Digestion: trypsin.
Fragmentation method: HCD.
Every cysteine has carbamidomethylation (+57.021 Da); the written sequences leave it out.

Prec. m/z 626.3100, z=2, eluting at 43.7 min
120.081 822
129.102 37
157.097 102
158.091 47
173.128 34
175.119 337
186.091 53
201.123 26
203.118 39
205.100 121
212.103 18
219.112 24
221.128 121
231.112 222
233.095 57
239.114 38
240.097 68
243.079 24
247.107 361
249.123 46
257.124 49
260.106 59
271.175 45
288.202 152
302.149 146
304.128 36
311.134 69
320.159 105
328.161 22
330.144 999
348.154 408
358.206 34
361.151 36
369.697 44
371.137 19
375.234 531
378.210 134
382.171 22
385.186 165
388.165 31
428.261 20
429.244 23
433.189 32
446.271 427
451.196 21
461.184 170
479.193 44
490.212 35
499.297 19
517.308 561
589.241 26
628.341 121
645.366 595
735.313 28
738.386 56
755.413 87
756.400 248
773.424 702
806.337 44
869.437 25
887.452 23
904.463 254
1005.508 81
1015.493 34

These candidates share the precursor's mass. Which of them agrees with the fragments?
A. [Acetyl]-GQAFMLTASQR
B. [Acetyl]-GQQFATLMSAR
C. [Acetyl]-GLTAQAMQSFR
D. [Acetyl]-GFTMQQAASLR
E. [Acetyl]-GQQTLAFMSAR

Option D: [Acetyl]-GFTMQQAASLR. Matches among the b and y ions: 1 for A, 1 for B, 1 for C, 13 for D and 1 for E.

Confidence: 0.99
Fragment annotation: y1 at 175.119; y2 at 288.202; y3 at 375.234; y4 at 446.271; y5 at 517.308; y6 at 645.366; y7 at 773.424; y8 at 904.463; y9 at 1005.508; b2 at 247.107; b3 at 348.154; b4 at 479.193; b6 at 735.313; y1-NH3 at 158.091; y2-NH3 at 271.175; y3-NH3 at 358.206; y4-H2O at 428.261; y4-NH3 at 429.244; y5-H2O at 499.297; y6-NH3 at 628.341; y7-H2O at 755.413; y7-NH3 at 756.400; y7-H2O++ at 378.210; b3-H2O at 330.144; b4-H2O at 461.184; b5-H2O at 589.241; a2 at 219.112; a3 at 320.159; a4 at 451.196; internal SL-CO at 173.128; internal SL at 201.123; internal TM-CO at 205.100; internal FT-CO at 221.128; internal FT-H2O at 231.112; internal TM at 233.095; internal FT at 249.123; internal QQ at 257.124; internal MQ at 260.106; internal QQA at 328.161; internal TMQ at 361.151; internal MQQ at 388.165; immonium F at 120.081